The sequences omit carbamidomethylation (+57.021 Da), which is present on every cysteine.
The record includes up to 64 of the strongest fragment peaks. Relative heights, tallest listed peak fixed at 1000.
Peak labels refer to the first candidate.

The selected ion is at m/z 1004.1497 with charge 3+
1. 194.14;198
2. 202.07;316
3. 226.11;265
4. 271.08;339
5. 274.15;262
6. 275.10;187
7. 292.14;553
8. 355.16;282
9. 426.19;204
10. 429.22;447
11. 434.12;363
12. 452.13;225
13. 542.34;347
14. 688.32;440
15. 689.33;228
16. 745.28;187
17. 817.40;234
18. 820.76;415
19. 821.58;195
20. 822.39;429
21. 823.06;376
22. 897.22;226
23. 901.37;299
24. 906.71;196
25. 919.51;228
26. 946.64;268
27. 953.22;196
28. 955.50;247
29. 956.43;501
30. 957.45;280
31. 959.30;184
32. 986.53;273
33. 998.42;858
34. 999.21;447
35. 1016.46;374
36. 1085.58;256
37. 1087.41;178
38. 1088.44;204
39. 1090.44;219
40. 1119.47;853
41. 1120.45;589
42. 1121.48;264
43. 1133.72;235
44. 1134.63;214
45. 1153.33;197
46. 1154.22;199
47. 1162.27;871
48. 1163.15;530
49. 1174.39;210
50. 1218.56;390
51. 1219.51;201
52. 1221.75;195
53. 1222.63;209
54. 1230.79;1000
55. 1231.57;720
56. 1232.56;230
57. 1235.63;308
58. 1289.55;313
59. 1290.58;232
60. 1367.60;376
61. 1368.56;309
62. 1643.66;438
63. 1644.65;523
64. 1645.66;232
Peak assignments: y2+ = 292.14, y3+ = 429.22, y4+ = 542.34, y8+ = 956.43, y9+ = 1119.47, y10+ = 1218.56, y11+ = 1289.55, y14+ = 1643.66, y14++ = 822.39, y21++ = 1133.72, y22++ = 1162.27, y23++ = 1230.79, y23+++ = 820.76, b2+ = 202.07, b4+ = 452.13, b6+ = 688.32, b7+ = 745.28, b9+ = 901.37, b10+ = 1016.46, b11+ = 1087.41, b12+ = 1174.39, b14+ = 1367.60, b18++ = 897.22, b19++ = 946.64, y2-H2O+ = 274.15, y23-H2O++ = 1221.75, b3-H2O+ = 271.08, b4-H2O+ = 434.12, b6+ iso1 = 689.33, y8+ iso1 = 957.45, y10+ iso1 = 1219.51, y11+ iso1 = 1290.58, b14+ iso1 = 1368.56, y14+ iso1 = 1644.65
Possible sequences:
* NSSYVHGGVDASGK(+8)PQEAVYGQNDIHHK(+8) (99%)
Mods: a heavy SILAC label on K14 and a heavy SILAC label on K28
Formula: C116[13C]12H192N36[15N]4O44
Precursor error: -0.9 ppm
Intensity explained: 59%
Bonds covered: 17 of 27
From protein: Ras GTPase-activating protein-binding protein 2 (G3BP2, Q9UN86)
Observed mass: 3009.427 Da

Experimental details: Sample: Homo sapiens. Tandem mass spectra were obtained on Orbitrap Fusion. Fragment m/z values are accurate only to about 0.5.